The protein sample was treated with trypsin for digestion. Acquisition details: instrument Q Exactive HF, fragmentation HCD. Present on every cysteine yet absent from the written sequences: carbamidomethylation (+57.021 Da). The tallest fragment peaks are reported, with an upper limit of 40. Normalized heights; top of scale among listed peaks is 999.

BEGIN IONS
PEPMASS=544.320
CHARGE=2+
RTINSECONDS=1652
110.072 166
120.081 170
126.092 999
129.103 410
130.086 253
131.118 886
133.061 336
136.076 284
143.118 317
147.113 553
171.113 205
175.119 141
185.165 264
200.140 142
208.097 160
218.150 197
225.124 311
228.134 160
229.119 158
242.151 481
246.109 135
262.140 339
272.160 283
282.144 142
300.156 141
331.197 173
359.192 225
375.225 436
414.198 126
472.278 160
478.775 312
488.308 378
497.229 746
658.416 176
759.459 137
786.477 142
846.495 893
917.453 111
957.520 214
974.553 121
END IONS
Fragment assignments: y1 +K = 147.11, y2 +D = 262.14, y3 +L = 375.23, y4 +I = 488.31, y6 +GI = 658.42, y7 +T = 759.46, y8 +S = 846.50, y9 +Q = 974.55, b2 +IQ = 242.15, y1-H2O = 129.10, y1-NH3 = 130.09, y9-NH3 = 957.52, y9-H2O++ = 478.78, b2-NH3 = 225.12, int(STG) = 246.11, int(TGI) = 272.16, int(STGI) = 359.19
ID: IQSTGIILDK
Confidence: very high, 99%
Modifications: none | Molecular formula: C48H86N12O16 | Calculated mass: 1086.6285 Da | Explained intensity: 47% | Backbone bonds with an ion: 8 of 9